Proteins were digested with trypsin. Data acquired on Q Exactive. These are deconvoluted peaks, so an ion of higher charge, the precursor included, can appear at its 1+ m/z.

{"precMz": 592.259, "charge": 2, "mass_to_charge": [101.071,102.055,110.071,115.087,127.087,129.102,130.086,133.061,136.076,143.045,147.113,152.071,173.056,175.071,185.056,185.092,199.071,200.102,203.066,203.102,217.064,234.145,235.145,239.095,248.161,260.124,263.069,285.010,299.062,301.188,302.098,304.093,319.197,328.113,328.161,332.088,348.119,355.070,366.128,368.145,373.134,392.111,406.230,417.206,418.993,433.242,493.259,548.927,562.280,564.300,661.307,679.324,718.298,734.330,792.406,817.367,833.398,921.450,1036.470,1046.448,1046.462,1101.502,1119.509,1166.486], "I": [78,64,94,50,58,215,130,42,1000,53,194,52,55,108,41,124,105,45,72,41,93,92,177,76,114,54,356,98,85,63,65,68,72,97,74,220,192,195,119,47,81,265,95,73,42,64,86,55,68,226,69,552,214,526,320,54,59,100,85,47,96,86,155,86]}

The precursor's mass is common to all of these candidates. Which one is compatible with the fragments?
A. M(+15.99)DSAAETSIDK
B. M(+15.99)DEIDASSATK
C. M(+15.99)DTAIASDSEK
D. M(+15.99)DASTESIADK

M(+15.99)DEIDASSATK, labeled B.

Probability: 99%
Ions assigned:
147.113	y_1
248.161	y_2
319.197	y_3
406.230	y_4
493.259	y_5
564.300	y_6
679.324	y_7
792.406	y_8
921.450	y_9
1036.470	y_10
263.069	b_2
392.111	b_3
129.102	y_1-H2O
130.086	y_1-NH3
301.188	y_3-H2O
661.307	y_7-H2O
199.071	b_2-CH4SO
328.113	b_3-CH4SO
260.124	internal-SAT
102.055	imm E